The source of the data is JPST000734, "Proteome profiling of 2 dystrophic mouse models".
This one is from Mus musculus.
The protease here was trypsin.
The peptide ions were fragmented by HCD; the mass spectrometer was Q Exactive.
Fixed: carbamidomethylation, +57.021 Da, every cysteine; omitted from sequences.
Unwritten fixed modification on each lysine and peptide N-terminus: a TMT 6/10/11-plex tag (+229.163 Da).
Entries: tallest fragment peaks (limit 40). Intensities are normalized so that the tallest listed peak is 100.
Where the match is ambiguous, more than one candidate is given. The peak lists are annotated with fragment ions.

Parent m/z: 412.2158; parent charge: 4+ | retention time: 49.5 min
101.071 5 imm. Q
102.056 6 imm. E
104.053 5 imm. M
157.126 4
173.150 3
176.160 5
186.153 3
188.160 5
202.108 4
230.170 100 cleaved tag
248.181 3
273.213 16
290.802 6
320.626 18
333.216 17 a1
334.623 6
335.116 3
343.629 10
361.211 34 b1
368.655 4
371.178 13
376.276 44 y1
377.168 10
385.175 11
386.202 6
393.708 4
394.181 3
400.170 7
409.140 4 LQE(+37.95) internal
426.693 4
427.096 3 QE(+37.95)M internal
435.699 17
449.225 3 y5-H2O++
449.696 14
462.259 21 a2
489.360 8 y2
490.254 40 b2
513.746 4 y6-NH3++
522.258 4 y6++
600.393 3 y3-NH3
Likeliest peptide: MELQEMQLK + a calcium ion in place of two protons (+37.947 Da) (site open), 90%